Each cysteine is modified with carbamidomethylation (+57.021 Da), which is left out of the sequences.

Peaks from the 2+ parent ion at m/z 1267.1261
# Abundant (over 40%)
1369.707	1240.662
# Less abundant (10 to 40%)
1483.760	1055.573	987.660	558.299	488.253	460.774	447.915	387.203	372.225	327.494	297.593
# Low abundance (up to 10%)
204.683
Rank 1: SLWMFEEQIEPATALTQWPQK (highly likely, 90%)
Mass error: +0.7 ppm
Intensity explained: 72%
Neutral mass: 2532.238 Da
Peak identities: [(372.225, "y3"), (558.299, "y4"), (1240.662, "y11"), (1369.707, "y12"), (387.203, "b3"), (1055.573, "y9-NH3")]

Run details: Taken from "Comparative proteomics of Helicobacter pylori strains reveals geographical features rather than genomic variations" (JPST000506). Protease: trypsin.